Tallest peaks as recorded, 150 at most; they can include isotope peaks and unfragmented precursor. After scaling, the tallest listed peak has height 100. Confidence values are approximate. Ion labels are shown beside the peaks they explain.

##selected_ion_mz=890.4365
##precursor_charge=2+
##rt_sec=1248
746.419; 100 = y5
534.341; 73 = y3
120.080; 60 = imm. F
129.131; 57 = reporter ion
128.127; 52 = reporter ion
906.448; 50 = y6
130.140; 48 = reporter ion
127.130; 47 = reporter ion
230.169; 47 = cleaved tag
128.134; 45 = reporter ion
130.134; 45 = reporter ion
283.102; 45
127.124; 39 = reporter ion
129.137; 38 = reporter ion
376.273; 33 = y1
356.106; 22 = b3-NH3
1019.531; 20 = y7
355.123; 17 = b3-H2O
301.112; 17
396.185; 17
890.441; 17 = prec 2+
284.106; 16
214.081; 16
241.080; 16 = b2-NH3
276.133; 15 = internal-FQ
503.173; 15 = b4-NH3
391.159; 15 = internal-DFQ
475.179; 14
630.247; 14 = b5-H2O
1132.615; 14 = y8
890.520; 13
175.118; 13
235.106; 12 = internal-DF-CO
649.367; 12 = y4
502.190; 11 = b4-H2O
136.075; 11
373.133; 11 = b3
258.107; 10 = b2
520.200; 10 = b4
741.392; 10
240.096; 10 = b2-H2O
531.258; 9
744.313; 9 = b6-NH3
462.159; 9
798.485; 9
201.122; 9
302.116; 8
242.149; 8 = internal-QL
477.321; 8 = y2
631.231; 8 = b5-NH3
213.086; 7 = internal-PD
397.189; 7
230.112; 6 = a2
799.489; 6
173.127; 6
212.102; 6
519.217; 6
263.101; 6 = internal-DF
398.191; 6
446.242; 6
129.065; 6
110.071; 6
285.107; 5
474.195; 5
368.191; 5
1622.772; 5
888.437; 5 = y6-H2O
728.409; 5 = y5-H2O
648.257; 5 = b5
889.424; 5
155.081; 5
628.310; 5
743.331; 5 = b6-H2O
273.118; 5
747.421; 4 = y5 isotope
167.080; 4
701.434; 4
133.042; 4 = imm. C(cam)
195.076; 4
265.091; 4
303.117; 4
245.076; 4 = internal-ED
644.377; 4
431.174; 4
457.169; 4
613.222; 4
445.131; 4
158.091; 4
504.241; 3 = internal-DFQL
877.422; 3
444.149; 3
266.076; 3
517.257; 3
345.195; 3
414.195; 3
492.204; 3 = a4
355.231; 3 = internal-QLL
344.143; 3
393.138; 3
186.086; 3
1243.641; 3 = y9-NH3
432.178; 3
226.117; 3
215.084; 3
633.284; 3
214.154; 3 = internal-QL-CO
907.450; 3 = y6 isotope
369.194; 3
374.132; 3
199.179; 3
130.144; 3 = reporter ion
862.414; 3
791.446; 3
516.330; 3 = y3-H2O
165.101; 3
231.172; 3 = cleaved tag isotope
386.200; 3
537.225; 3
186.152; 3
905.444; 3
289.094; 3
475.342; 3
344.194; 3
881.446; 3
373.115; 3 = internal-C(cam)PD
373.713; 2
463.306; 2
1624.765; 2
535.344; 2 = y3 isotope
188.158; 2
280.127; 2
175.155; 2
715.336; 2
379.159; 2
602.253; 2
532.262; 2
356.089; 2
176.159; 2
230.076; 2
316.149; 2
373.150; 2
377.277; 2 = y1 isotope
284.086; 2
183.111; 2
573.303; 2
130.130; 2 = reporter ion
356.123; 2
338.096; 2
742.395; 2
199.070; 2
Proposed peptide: QEDFQLLC(cam)PDGTK(tmt)
Certainty: very strong, 99%
PTMs: carbamidomethylation on C8 and a TMT 6/10/11-plex tag on K13; Elemental formula: C74[13C]4H123N18[15N]O26S; Theoretical neutral mass: 1778.8712 Da; Precursor error: -7.2 ppm; Bonds covered: 11 of 12; Measured neutral mass: 1778.858 Da; Residues the ladder does not order: Q1-E2

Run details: Proteins were digested with trypsin. Fragmentation technique: HCD.